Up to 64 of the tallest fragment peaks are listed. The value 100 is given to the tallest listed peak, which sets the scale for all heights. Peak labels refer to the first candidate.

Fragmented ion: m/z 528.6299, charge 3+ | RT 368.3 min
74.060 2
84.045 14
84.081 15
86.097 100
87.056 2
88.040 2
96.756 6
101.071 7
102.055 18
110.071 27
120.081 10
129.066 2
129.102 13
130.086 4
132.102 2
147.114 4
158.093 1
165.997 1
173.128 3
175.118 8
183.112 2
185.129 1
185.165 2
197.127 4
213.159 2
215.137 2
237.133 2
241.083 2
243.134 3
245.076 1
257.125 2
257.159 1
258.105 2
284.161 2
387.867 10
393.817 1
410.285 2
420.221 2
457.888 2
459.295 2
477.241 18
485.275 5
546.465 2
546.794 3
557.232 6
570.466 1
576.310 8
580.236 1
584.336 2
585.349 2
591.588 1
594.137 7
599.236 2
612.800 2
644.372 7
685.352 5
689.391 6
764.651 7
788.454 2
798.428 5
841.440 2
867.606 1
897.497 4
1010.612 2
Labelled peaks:
m/z 147.114: y(1)+
m/z 74.060: y(1)++
m/z 459.295: y(4)+
m/z 644.372: y(6)+
m/z 485.275: b(4)+
m/z 841.440: b(7)+
m/z 129.102: y(1)-H2O+
m/z 130.086: y(1)-NH3+
m/z 284.161: b(5)-NH3++
m/z 257.125: int. GQA
m/z 84.045: immonium E-H2O
m/z 84.081: immonium K-NH3
m/z 86.097: immonium L/I
m/z 88.040: immonium D
m/z 101.071: immonium Q
m/z 102.055: immonium E
Plausible peptides:
1. KDQLVQEVGQALQK	high
Modified residues: none | Molecular formula: C68H118N20O23 | From protein: Retinol dehydrogenase (TRIADDRAFT_5213, B3RJ91) | Location: 38-51
Likely interfering peptide: KGEIQEIVLVGGSTR [z=3] - y(1)+ 175.118, y(4)+ 420.221, y(5)+ 477.241, y(6)+ 576.310, b(6)+ 685.352

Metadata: Sample from Trichoplax sp. H2. The protease here was trypsin. These are HCD spectra acquired on Q Exactive.